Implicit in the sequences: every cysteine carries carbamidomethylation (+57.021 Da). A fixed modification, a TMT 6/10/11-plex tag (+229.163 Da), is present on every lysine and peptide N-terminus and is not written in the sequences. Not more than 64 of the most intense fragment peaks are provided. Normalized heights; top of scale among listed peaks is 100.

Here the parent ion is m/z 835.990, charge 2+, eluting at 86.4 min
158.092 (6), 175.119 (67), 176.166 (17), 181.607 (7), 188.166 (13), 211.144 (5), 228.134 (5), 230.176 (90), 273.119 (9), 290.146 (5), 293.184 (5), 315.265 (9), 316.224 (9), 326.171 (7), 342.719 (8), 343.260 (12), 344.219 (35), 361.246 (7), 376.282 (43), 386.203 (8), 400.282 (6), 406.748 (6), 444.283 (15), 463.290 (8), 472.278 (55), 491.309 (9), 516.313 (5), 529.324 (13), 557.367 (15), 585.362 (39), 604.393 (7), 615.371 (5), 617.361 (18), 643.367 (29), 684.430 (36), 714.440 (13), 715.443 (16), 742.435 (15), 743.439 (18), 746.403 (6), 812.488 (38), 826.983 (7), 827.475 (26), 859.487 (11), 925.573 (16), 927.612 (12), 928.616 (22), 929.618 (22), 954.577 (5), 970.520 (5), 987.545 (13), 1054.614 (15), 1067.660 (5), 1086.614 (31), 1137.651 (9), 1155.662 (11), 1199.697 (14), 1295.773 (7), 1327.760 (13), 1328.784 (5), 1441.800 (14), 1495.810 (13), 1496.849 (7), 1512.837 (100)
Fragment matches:
mz,ion
175.12,y1+ +R
290.15,y2+ +D
516.31,y4+ +IL
617.36,y5+ +T
746.40,y6+ +E
859.49,y7+ +L
987.55,y8+ +Q
1086.61,y9+ +V
1199.70,y10+ +I
1327.76,y11+ +Q
472.28,b2+ +NQ
585.36,b3+ +I
684.43,b4+ +V
812.49,b5+ +Q
925.57,b6+ +L
1054.61,b7+ +E
1155.66,b8+ +T
1496.85,b11+ +ILD
158.09,y1-NH3+
273.12,y2-NH3+
386.20,y3-NH3+
970.52,y8-NH3+
1137.65,b8-H2O+
557.37,a3+
826.98,precursor-H2O++
827.48,precursor-NH3++
228.13,int. VQ
Likeliest peptide: NQIVQLETILDR (firm)
Theoretical neutral mass: 1669.9566 Da; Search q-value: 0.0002; Protein match: Protein YciE (yciE, P21363); Position in protein: 51-62; Organism: Escherichia coli; Residues the ladder does not order: none

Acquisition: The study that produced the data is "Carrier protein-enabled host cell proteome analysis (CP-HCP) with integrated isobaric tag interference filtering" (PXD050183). Species of origin: Escherichia coli. Sample conditions: strain: DH5-alpha; material: cell lysate digest; medium: LB broth. Proteins were subjected to digestion with trypsin. Fragmentation was carried out by HCD, with Orbitrap Fusion as the instrument.